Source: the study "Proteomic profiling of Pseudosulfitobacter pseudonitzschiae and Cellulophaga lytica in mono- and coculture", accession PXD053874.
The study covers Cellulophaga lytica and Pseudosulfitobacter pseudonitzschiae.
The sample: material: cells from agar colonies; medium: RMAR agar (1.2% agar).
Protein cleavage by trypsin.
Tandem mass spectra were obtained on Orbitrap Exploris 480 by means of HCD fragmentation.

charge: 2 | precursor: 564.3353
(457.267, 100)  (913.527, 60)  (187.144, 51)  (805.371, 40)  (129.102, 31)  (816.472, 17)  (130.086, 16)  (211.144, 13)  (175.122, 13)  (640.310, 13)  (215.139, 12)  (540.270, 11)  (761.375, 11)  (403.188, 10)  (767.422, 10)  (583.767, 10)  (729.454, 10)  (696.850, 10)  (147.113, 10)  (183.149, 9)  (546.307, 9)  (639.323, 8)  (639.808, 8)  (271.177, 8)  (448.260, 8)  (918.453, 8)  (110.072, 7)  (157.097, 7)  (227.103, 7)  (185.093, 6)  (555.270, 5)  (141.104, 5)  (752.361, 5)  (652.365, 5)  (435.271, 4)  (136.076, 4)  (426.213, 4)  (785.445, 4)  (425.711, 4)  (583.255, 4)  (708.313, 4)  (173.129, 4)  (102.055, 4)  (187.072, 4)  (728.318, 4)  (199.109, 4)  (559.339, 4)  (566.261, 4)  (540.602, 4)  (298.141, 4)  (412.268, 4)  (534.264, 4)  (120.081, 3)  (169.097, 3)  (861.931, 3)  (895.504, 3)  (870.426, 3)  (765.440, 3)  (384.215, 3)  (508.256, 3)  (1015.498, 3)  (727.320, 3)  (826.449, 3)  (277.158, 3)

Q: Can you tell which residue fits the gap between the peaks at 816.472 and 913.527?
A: Here the gap is 97.055, a match for proline (P) with its residue mass of 97.053.

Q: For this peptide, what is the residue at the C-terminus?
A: Lysine, written K.

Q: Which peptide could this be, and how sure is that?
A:
#1 TIPSGIFHKK | 0.99

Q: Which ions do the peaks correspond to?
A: 110.07: immonium H | 120.08: immonium F | 129.10: y1-H2O | 130.09: y1-NH3 | 147.11: y1 | 157.10: internal PS-CO | 183.15: internal IP-CO | 185.09: internal PS | 187.14: a2 | 211.14: internal IP | 215.14: b2 | 412.27: y3 | 448.26: y8-H2O(2+) | 457.27: y8(2+) | 559.34: y4 | 639.32: internal PSGIFH | 816.47: y7 | 913.53: y8

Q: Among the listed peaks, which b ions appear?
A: b2.

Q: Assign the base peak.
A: It is y8(2+) at m/z 457.267: the last 8 residues (PSGIFHKK), charge 2+.

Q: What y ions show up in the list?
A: y1, y3, y4, y7 and y8.

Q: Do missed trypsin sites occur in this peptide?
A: Yes; the enzyme missed 1, after K9.